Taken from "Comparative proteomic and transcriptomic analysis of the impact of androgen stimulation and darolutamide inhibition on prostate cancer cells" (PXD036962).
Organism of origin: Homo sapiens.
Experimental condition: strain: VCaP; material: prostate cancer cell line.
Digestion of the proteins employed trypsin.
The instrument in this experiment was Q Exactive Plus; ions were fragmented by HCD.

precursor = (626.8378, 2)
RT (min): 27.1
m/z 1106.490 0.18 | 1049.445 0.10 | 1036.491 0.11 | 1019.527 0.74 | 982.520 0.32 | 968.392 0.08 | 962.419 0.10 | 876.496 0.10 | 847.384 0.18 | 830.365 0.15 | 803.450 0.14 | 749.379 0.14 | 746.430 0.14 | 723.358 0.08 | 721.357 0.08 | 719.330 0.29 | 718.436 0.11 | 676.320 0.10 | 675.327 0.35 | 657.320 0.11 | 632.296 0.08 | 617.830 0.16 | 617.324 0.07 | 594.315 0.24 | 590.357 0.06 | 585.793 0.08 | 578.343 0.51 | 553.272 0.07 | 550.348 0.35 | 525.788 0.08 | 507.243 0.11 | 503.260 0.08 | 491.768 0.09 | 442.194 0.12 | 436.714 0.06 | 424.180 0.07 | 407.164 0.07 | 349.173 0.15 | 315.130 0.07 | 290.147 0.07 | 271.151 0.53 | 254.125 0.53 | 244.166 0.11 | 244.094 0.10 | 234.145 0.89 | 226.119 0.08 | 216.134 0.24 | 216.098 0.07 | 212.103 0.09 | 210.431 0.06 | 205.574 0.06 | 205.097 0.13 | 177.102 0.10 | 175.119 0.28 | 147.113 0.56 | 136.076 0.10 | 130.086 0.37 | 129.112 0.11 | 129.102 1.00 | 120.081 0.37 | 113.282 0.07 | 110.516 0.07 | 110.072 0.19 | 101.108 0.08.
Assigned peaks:
y1	147.113
y2	234.145
y3	349.173
y5	507.243
y7	675.327
y10	982.520
y10++	491.768
b2	271.151
b5	578.343
b7	746.430
b8	803.450
b10	1019.527
y1-H2O	129.102
y1-NH3	130.086
y2-H2O	216.134
y7-H2O	657.320
b2-NH3	254.125
a5	550.348
a7	718.436
precursor-H2O++	617.830
int PAG	226.119
int PAGTN(+0.98)	442.194
K immonium	101.108
Call: NRPPLPAGTN(+0.98)SK
How sure: 99%
Molecular formula: C53H89N17O18
Monoisotopic mass: 1251.6571 Da
Matched intensity: 62%
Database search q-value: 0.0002
Observed mass: 1251.661 Da